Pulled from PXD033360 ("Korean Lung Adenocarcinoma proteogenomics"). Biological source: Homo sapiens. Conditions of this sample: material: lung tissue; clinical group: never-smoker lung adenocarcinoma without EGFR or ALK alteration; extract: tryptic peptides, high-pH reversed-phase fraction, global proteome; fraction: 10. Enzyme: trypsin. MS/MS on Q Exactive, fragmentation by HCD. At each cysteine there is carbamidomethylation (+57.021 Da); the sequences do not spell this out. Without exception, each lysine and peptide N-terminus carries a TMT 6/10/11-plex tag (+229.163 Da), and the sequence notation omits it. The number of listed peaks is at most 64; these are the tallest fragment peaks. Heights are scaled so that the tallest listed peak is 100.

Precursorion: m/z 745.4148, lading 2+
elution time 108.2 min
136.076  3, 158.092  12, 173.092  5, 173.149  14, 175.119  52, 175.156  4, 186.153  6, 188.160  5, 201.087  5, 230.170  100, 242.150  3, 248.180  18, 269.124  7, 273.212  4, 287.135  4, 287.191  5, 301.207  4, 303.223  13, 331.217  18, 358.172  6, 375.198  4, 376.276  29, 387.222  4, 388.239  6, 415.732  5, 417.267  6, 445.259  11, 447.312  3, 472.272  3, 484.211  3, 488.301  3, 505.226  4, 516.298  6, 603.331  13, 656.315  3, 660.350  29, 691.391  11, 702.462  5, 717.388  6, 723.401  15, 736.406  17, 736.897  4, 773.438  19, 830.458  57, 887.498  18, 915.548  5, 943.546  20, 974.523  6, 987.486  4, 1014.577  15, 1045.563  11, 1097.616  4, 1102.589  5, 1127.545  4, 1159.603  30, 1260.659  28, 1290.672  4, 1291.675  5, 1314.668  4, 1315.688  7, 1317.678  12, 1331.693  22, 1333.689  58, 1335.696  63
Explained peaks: 175.119 = y1 +R | 375.198 = y3 +AE | 717.388 = y7 | 415.732 = y8^2 +L | 887.498 = y9 +G | 974.523 = y10 +S | 1045.563 = y11 +A | 1102.589 = y12 +G | 1159.603 = y13 +G | 331.217 = b1 +T | 388.239 = b2 +G | 445.259 = b3 +G | 516.298 = b4 +A | 603.331 = b5 +S | 660.350 = b6 +G | 773.438 = b7 +L | 830.458 = b8 +G | 943.546 = b9 +L | 1014.577 = b10 +A | 1315.688 = b13 +TAE | 158.092 = y1-17 | 287.135 = y2-17 | 358.172 = y3-17 | 1097.616 = b11-18 | 303.223 = a1 | 417.267 = a3 | 488.301 = a4 | 915.548 = a9 | 736.406 = prec-18^2 | 736.897 = prec-17^2 | 173.092 = internal AT | 201.087 = internal AE | 242.150 = internal GLA | 230.170 = tag ion
Candidates, best first: {"TGGASGLGLATAER": "99%"}
PTMs: only the fixed ones | Chemical formula: C59[13C]4H109N18[15N]O22 | Calculated monoisotopic mass: 1488.8099 Da | Precursor error: +3.4 ppm | Bond coverage: 12 of 13 | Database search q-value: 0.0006 | Neutral mass: 1488.815 Da | Stretches of unproven order: A12-E13